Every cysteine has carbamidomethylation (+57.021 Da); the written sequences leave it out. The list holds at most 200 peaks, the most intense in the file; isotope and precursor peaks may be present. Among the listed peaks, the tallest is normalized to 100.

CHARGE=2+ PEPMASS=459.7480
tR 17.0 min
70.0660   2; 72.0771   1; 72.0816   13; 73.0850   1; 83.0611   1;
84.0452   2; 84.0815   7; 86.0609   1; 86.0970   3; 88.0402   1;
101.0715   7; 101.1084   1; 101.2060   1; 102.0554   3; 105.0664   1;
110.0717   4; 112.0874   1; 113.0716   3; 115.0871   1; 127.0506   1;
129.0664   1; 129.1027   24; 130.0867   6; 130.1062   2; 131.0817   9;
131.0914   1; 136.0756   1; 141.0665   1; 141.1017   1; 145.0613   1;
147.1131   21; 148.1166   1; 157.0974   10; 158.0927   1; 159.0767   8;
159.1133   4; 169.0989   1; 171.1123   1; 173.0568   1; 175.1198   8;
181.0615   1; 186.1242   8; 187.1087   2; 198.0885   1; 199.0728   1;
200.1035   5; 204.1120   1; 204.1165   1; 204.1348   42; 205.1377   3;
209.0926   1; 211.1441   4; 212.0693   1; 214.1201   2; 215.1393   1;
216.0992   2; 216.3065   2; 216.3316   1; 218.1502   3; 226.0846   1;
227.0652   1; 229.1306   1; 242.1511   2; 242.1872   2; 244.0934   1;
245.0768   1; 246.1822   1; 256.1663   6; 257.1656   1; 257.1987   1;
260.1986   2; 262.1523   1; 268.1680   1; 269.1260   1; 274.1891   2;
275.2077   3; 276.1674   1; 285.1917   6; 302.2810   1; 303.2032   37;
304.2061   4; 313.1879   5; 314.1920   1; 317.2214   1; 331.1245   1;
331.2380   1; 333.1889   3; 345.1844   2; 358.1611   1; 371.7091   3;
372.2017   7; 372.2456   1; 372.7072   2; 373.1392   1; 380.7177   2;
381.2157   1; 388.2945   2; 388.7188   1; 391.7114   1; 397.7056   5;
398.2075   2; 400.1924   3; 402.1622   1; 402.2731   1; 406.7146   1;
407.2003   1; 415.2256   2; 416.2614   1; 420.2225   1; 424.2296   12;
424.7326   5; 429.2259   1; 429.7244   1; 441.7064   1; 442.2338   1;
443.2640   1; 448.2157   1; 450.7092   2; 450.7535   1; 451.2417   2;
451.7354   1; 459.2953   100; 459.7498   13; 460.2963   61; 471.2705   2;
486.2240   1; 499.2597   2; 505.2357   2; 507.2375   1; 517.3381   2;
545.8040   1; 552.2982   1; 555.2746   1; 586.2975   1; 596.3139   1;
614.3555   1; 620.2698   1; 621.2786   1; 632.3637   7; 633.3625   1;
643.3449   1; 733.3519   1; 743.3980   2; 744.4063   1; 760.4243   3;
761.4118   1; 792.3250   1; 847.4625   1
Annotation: 84.0452 = Imm-E-H2O, 84.0815 = Imm-K-NH3, 86.0970 = Imm-L/I, 88.0402 = Imm-D, 101.0715 = Imm-Q, 101.1084 = Imm-K, 102.0554 = Imm-E, 129.1027 = y1-H2O, 130.0867 = y1-NH3, 130.1062 = y1-H2O isotope, 131.0817 = a2, 131.0914 = y1-NH3 isotope, 141.0665 = b2-H2O, 147.1131 = y1, 148.1166 = y1 isotope, 159.0767 = b2, 257.1987 = y2-H2O, 269.1260 = b3-H2O, 275.2077 = y2, 331.1245 = internal-SQD, 358.1611 = internal-DEL, 371.7091 = y6-H2O++, 372.2017 = y6-NH3++, 372.7072 = y6-NH3++ isotope, 373.1392 = internal-QDE, 380.7177 = y6++, 381.2157 = y6++ isotope, 388.2945 = y3, 402.1622 = b4, 415.2256 = y7-H2O++, 424.2296 = y7++, 424.7326 = y7++ isotope, 450.7535 = precursor-H2O++, 451.2417 = precursor-NH3++, 459.7498 = precursor++, 486.2240 = internal-QDEL, 517.3381 = y4, 614.3555 = y5-H2O, 632.3637 = y5, 633.3625 = y5 isotope, 743.3980 = y6-NH3, 744.4063 = y6-NH3 isotope, 760.4243 = y6, 847.4625 = y7
Peptide: ASQDELKK (99%)
Calculated monoisotopic mass: 917.4818 Da
Precursor error: -0.4 ppm
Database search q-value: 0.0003
Measured neutral mass: 917.481 Da
Residues the ladder does not order: none

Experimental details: The sample was sourced from Ectocarpus siliculosus. Digestion of the proteins employed trypsin. The instrument was Q Exactive HF-X, and the fragmentation method was HCD.